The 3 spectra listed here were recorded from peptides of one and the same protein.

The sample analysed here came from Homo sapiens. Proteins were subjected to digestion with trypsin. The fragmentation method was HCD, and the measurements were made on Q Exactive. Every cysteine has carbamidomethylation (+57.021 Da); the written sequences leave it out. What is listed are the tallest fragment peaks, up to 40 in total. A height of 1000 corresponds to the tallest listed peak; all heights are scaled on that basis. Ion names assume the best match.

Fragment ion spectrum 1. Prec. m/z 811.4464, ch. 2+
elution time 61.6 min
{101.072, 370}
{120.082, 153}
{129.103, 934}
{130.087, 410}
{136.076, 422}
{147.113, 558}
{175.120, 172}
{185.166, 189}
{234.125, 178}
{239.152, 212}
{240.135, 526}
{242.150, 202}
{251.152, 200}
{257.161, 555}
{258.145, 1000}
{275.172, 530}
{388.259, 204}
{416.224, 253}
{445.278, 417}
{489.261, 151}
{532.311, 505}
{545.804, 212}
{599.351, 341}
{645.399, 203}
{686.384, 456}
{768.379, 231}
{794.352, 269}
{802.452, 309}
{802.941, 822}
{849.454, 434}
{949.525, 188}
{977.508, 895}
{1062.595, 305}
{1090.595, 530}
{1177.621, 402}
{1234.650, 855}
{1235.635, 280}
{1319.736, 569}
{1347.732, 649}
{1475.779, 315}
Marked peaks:
imm Q	101.072
y1-H2O	129.103
y1-NH3	130.087
imm Y	136.076
y1	147.113
int QL	242.150
y2-H2O	257.161
y2-NH3	258.145
y2	275.172
y3	388.259
b7-H2O²⁺	416.224
y4	445.278
b8²⁺	489.261
y5	532.311
b9²⁺	545.804
b5	599.351
y6	645.399
b6	686.384
p-H2O²⁺	802.452
p-NH3²⁺	802.941
b7	849.454
b8	977.508
a9	1062.595
b9	1090.595
b10	1177.621
b11	1234.650
a12	1319.736
b12	1347.732
b13	1475.779
Peptide call: RLESLSYQLSGLQK
Match probability: 0.99

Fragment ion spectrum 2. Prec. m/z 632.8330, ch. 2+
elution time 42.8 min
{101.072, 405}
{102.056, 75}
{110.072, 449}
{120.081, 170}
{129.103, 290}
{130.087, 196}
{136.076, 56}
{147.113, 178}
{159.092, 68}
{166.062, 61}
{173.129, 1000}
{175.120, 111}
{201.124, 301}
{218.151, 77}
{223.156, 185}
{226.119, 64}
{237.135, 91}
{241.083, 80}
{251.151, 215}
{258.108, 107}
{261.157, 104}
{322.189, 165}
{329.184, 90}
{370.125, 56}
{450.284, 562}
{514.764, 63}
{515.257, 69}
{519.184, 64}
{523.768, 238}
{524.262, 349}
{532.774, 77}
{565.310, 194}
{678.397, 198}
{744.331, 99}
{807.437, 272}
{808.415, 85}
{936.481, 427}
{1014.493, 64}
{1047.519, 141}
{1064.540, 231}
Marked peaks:
imm Q	101.072
imm E	102.056
imm F	120.081
y1-H2O	129.103
y1-NH3	130.087
y1	147.113
a2	173.129
b2	201.124
int QE	258.108
b3	329.184
y3	450.284
y8-H2O²⁺	523.768
y8-NH3²⁺	524.262
y8²⁺	532.774
y4	565.310
y5	678.397
y6	807.437
y7	936.481
y8-NH3	1047.519
y8	1064.540
Peptide call: SLQEELDFRK
Match probability: 0.99

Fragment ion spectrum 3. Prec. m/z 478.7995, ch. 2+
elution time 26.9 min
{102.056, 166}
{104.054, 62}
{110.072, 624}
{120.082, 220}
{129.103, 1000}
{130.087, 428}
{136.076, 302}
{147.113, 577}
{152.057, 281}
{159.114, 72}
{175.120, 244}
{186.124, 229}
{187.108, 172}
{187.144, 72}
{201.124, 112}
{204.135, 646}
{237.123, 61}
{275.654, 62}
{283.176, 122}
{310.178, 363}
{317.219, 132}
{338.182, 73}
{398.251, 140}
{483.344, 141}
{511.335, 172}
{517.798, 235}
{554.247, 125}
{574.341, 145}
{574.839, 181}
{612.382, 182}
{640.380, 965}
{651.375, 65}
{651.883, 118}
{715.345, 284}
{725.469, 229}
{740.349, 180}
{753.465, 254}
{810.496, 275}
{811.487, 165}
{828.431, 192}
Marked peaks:
imm E	102.056
y1-H2O	129.103
y1-NH3	130.087
y1	147.113
y2-H2O	186.124
y2-NH3	187.108
y2	204.135
y3	317.219
b3	398.251
a4	483.344
b4	511.335
a5	612.382
b5	640.380
a6	725.469
b6	753.465
Peptide call: RLQIEIGK
Match probability: 0.99

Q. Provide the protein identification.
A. Lamin-B2 (LMNB2, Q03252).

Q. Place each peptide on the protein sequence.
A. RLQIEIGK (116-123), SLQEELDFRK (214-223), RLESLSYQLSGLQK (313-326).

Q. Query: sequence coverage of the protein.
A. In residues: 32 of 620, or 5%.